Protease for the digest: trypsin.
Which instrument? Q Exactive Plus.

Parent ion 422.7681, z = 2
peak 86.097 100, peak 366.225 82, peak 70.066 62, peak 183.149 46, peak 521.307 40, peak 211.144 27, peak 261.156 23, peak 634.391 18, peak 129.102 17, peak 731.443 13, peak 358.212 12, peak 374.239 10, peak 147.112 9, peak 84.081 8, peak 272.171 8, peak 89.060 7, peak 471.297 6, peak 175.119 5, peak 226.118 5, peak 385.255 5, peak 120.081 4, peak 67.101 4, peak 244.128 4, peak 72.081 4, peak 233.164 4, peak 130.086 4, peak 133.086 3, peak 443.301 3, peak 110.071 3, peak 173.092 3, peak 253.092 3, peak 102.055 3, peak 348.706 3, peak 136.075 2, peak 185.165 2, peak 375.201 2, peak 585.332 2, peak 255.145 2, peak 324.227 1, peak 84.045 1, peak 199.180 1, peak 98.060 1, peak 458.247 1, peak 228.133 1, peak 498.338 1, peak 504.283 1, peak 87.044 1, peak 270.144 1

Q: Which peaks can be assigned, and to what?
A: y1 +K at 147.112; y2 +N at 261.156; y3 +I at 374.239; y4 +F at 521.307; y5 +I at 634.391; y6 +P at 731.443; y6^2 at 366.225; b2 +LP at 211.144; b3 +I at 324.227; b4 +F at 471.297; y1-18 at 129.102; y1-17 at 130.086; y2-17 at 244.128; y4-17 at 504.283; a2 at 183.149; a4 at 443.301; internal IN at 228.133; internal PIF at 358.212; internal FIN at 375.201; immonium P at 70.066; immonium K-17 at 84.081; immonium L/I at 86.097; immonium F at 120.081

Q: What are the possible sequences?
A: LPIFINK
How sure: very strong

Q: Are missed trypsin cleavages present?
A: None were missed.

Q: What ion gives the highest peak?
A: At m/z 86.097 the ion is immonium L/I, which denotes the immonium ion of leucine or isoleucine.

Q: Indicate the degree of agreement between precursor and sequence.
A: Error in ppm: -0.2 (calculated m/z 422.7682).

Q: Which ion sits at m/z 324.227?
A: mz=324.227; ion=b3; description=the first 3 residues (LPI), charge 1+